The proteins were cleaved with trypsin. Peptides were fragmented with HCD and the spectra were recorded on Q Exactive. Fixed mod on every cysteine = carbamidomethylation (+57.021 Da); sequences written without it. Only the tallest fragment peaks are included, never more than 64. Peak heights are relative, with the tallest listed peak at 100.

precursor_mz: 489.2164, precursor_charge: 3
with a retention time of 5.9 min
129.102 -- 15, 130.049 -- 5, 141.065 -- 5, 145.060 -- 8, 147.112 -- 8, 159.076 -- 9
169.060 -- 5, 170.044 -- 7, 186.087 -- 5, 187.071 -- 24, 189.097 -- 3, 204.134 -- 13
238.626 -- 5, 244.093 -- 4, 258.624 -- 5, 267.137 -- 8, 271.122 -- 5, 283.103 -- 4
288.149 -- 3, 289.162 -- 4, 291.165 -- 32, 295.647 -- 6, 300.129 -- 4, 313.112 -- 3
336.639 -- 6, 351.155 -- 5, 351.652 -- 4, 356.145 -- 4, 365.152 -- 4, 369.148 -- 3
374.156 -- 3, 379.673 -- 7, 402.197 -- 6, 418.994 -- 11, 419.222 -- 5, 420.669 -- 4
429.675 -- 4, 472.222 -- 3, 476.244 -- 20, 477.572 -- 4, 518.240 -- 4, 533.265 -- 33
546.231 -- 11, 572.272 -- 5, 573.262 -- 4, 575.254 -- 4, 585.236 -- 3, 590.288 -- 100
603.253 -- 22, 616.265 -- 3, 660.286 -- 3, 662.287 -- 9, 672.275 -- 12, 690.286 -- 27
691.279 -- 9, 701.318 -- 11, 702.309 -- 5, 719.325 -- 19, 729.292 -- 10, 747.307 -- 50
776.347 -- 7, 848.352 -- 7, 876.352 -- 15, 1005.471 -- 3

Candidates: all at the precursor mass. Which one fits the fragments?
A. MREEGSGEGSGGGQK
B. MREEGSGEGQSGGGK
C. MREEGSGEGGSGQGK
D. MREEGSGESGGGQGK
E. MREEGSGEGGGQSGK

E, sequence MREEGSGEGGGQSGK.

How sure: 0.99
Identified fragments: 590.288 -> y7; 747.307 -> b7; 533.265 -> y6; 291.165 -> y3; 690.286 -> b6; 187.071 -> internal EG; 603.253 -> b5; 476.244 -> y5; 719.325 -> y8; 876.352 -> b8; 129.102 -> y1-H2O; 204.134 -> y2; 672.275 -> b6-H2O; 546.231 -> b4; 701.318 -> y8-H2O; 729.292 -> b7-H2O; 662.287 -> a6; 159.076 -> internal EG-CO; 267.137 -> y6++; 147.112 -> y1; 145.060 -> internal GS; 848.352 -> a8; 379.673 -> y9-H2O++; 776.347 -> y9; 402.197 -> y4-NH3; 295.647 -> y7++; 336.639 -> b6-H2O++; 186.087 -> internal GQ; 169.060 -> internal EG-H2O; 258.624 -> y6-NH3++; 238.626 -> y5++; 702.309 -> y8-NH3; 271.122 -> b2-NH3; 419.222 -> y4; 572.272 -> y7-H2O; 518.240 -> a4; 244.093 -> internal GEG; 351.652 -> y8-NH3++; 300.129 -> internal GGGQ; 365.152 -> b7-H2O++; 429.675 -> b8-H2O++; 573.262 -> y7-NH3; 288.149 -> b2; 374.156 -> b7++